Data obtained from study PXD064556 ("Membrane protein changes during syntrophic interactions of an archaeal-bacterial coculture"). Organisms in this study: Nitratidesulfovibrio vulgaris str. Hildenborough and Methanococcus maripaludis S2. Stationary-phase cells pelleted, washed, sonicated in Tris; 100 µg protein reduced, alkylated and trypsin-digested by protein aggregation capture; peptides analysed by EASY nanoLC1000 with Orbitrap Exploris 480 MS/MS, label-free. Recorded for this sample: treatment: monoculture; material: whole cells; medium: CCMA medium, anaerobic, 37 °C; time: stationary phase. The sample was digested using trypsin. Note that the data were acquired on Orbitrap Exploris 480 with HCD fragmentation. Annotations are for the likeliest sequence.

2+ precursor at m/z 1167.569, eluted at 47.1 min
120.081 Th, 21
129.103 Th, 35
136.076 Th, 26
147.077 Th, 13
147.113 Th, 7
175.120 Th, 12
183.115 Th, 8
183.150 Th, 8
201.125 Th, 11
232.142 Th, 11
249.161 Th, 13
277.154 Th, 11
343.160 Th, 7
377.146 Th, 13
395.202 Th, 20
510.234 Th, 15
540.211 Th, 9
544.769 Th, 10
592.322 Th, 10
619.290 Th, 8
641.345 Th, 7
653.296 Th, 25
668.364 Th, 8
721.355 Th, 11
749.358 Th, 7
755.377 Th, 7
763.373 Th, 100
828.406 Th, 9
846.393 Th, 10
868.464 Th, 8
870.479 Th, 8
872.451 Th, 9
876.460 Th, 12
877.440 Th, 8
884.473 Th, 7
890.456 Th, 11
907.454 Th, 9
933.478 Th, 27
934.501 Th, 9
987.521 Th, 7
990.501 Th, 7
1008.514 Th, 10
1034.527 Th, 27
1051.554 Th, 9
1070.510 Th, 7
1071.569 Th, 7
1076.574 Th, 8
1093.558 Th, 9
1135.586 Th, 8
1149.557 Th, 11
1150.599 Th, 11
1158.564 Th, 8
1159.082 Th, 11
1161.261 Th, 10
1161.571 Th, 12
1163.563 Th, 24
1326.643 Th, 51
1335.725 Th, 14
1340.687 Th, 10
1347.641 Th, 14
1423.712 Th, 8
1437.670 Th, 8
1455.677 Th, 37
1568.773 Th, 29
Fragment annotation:
120.081 → immonium F
136.076 → immonium Y
175.120 → y1
232.142 → y2
249.161 → a2
277.154 → b2
343.160 → internal NDI
377.146 → internal FND
395.202 → y3
510.234 → y4
540.211 → internal YFND
653.296 → b5
749.358 → b6-NH3
763.373 → y7
876.460 → y8
933.478 → y9
990.501 → b8-H2O
1008.514 → b8
1034.527 → y10
1158.564 → p-H2O(2+)
1163.563 → y11
1326.643 → y12
1437.670 → y13-H2O
1455.677 → y13
1568.773 → y14
Candidates:
  LYFNDILEYETGLPGVDYGR - 0.99
PTMs: none
Calculated mass: 2333.1216 Da
Intensity explained: 58%
Source protein: Methyl-coenzyme M reductase subunit beta (mcrB, Q6LWZ9)
Species: Methanococcus maripaludis